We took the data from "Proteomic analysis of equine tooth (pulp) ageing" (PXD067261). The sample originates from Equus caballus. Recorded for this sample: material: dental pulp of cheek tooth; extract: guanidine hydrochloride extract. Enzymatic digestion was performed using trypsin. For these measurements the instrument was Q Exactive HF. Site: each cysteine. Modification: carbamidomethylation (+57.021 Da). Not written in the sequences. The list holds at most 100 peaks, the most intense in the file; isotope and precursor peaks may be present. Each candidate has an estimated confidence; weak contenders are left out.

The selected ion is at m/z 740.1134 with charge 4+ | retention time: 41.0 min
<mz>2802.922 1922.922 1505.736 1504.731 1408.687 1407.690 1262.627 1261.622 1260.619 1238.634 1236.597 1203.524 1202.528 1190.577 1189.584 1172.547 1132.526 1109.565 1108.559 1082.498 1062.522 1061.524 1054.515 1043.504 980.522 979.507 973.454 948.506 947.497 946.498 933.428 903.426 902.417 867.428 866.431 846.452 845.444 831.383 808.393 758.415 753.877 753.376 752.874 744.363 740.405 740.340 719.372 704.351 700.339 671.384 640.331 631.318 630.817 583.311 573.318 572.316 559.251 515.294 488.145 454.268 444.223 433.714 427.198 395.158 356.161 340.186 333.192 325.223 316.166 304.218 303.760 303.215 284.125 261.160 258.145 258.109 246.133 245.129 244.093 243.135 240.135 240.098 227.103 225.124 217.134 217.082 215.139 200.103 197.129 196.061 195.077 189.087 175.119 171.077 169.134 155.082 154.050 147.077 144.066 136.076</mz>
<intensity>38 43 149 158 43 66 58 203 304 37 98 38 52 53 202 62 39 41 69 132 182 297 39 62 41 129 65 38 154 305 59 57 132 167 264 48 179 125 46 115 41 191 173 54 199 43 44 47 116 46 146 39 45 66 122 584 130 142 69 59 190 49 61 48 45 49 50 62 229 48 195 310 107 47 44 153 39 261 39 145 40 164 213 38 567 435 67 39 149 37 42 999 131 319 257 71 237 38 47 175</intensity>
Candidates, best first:
* SEPVKEEGPELEQPFAQDTSSVGPDRK at M+1 | 98%
Calculated monoisotopic mass: 2955.4098 Da
Explained intensity: 73%
Bond coverage: 14 of 26
Residues whose order the peaks leave open: S1-E2, P3-E10, L11-Q13, P24-D25, R26-K27
Fragment matches: {"189.09": "a2", "572.32": "y5", "217.13": "int(PF-CO)", "217.08": "b2", "303.22": "y2", "946.50": "y9", "1260.62": "y12", "1061.52": "y10", "245.13": "int(PF)", "169.13": "int(PV-CO)", "316.17": "int(PFA)", "227.10": "int(EP)", "1261.62": "y12 iso1", "1189.58": "y11", "753.38": "y14^2 iso1", "444.22": "int(QPFA)", "1062.52": "y10 iso1", "845.44": "y8", "752.87": "y14^2", "240.10": "int(EQ-H2O)", "1504.73": "y14", "947.50": "y9 iso1", "258.11": "int(EQ)", "1505.74": "y14 iso1", "197.13": "int(PV)", "640.33": "int(PVKEEG)", "243.14": "int(EL)", "515.29": "y4", "1082.50": "b10", "559.25": "int(PFAQD)", "573.32": "y5 iso1", "758.42": "y7", "284.13": "int(EGP)", "155.08": "int(GP)", "215.14": "int(EL-CO)", "1407.69": "y13", "583.31": "int(PVKEE)", "325.22": "int(PVK)", "1043.50": "y10-H2O", "1172.55": "y11-NH3", "454.27": "int(EPVK)", "1262.63": "y12 iso2", "744.36": "y14-NH3^2", "1190.58": "y11 iso1", "340.19": "int(PEL)", "304.22": "y2 iso1", "846.45": "y8 iso1", "704.35": "y13^2", "671.38": "y6", "808.39": "y15-NH3^2", "630.82": "y12^2", "258.15": "int(KE)", "1408.69": "y13 iso1", "753.88": "y14^2 iso2", "240.14": "int(KE-H2O)", "244.09": "int(QD)", "246.13": "int(PF) iso1", "200.10": "int(AQ)", "631.32": "y12^2 iso1", "225.12": "int(EL-H2O)", "948.51": "y9 iso2"}